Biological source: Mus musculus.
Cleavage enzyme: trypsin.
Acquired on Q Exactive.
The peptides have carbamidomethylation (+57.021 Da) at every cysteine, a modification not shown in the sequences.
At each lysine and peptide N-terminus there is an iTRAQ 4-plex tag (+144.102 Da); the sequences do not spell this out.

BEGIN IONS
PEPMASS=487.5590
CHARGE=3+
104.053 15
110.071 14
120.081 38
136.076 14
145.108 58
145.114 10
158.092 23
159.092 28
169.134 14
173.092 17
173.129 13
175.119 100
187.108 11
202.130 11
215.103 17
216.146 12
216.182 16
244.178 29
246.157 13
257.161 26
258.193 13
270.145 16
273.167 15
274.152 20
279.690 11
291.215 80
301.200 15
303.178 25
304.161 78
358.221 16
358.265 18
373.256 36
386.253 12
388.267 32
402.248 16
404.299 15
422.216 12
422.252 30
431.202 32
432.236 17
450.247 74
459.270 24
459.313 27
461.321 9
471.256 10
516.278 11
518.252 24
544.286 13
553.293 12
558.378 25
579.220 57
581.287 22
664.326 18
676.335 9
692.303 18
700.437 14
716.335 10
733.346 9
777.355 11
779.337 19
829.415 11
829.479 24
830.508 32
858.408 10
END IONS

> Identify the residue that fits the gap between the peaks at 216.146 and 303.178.
With a residue mass of 87.032, serine (S) matches the gap of 87.032.

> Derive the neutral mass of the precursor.
1459.655 Da = 3 × (m/z − 1.00728).

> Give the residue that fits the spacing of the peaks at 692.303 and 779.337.
The gap comes to 87.034. The residue that fits is serine (S), residue mass 87.032.

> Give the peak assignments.
Imm-M: 104.053
Imm-F: 120.081
cleaved tag: 145.108
y1-NH3: 158.092
y1: 175.119
b1: 216.146
b2: 303.178
y2: 304.161
a3: 422.252
b3-H2O: 432.236
b3: 450.247
a4: 553.293
y4: 579.220
b4: 581.287
b5-H2O: 664.326
y5: 692.303
y6: 779.337

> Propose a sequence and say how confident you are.
ASFMTSICDER
Estimated confidence: 0.99

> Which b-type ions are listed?
b1, b2, b3 and b4.